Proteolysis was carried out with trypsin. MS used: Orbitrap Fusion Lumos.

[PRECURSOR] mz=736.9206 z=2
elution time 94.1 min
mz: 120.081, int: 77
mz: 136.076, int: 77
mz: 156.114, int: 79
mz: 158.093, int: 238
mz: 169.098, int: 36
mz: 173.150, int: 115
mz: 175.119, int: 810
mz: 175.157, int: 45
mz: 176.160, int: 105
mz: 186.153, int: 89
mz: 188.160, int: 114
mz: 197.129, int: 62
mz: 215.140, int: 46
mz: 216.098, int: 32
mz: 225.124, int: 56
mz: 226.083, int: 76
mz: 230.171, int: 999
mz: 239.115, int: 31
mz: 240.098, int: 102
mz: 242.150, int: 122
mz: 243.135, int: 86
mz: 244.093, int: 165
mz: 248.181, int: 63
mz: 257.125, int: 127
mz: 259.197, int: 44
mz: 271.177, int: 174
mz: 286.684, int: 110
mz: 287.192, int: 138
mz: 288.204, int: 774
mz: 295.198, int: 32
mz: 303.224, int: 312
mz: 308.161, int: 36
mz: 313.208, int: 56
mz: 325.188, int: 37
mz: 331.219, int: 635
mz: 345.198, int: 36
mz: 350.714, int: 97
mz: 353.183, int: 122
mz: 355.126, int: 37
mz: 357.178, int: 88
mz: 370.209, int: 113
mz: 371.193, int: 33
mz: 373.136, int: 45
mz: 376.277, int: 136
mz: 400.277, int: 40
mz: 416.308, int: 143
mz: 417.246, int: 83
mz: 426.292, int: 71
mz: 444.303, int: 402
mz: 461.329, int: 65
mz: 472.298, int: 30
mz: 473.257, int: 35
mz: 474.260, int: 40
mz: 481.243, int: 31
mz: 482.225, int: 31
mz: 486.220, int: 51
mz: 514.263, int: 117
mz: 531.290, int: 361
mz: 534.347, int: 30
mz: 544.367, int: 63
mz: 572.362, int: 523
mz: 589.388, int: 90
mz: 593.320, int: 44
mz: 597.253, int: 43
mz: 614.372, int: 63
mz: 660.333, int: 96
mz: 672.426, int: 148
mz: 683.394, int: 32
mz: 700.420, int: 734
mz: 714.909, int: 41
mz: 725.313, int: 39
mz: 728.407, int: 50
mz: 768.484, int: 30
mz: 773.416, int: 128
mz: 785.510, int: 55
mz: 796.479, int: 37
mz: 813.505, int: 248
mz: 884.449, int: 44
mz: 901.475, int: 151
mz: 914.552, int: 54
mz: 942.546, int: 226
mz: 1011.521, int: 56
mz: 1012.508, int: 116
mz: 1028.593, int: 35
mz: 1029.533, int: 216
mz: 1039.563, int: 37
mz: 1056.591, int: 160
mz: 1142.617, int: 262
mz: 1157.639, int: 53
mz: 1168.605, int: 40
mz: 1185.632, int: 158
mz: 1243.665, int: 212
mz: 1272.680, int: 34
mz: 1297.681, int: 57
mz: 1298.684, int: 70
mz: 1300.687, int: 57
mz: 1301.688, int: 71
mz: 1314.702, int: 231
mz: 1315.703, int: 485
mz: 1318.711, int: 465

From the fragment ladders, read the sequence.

The precursor is at m/z 736.9206, its charge is 2+, and its neutral mass is 1471.827 Da.

Starting from water plus a proton (19.018), the y series reads from the C-terminus:
y1 175.119: +156.101 = R
y2 288.204: +113.085 = L/I
y3 417.246: +129.042 = E
y4 531.290: +114.044 = N
y5 660.333: +129.043 = E
y6 773.416: +113.083 = L/I
y7 901.475: +128.059 = Q
y8 1029.533: +128.058 = Q
y9 1142.617: +113.084 = L/I
The gap from the last y ion to the whole peptide (MH+) is 330.22, which corresponds to T with the terminal +229.16

Reading the b ions from the N-terminus, with a proton (1.007) as the start:
b1 331.219: +330.212 = T with the terminal +229.16
b2 444.303: +113.084 = L/I
b3 572.362: +128.059 = Q
b4 700.420: +128.058 = Q
b5 813.505: +113.085 = L/I
b6 942.546: +129.041 = E
b7 1056.591: +114.045 = N
b8 1185.632: +129.041 = E
Gap from the last b ion to MH+ - H2O: 269.19 = a gap, perhaps L/I + R

Record: peptide [+229.1629]-TIQQLENELR, matched; mass 1471.820 Da, calculated. Caveat: nothing in these steps tells L from I.

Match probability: 0.99
What each peak is: 175.119 is y1 | 288.204 is y2 | 417.246 is y3 | 531.290 is y4 | 660.333 is y5 | 773.416 is y6 | 901.475 is y7 | 1029.533 is y8 | 1142.617 is y9 | 331.219 is b1 | 444.303 is b2 | 572.362 is b3 | 700.420 is b4 | 813.505 is b5 | 942.546 is b6 | 1056.591 is b7 | 1185.632 is b8 | 158.093 is y1-NH3 | 271.177 is y2-NH3 | 514.263 is y4-NH3 | 884.449 is y7-NH3 | 1011.521 is y8-H2O | 1012.508 is y8-NH3 | 426.292 is b2-H2O | 683.394 is b4-NH3 | 796.479 is b5-NH3 | 1039.563 is b7-NH3 | 1168.605 is b8-NH3 | 303.224 is a1 | 416.308 is a2 | 544.367 is a3 | 672.426 is a4 | 785.510 is a5 | 914.552 is a6 | 1028.593 is a7 | 1157.639 is a8 | 728.407 is prec-NH3^2+ | 215.140 is int LE-CO | 216.098 is int EN-CO | 225.124 is int LE-H2O | 226.083 is int EN-H2O | 242.150 is int IQ | 243.135 is int LE | 244.093 is int EN | 257.125 is int QQ | 353.183 is int QLE-H2O | 355.126 is int ENE-H2O | 357.178 is int LEN | 370.209 is int IQQ | 371.193 is int QLE | 373.136 is int ENE | 486.220 is int LENE | 230.171 is whole tag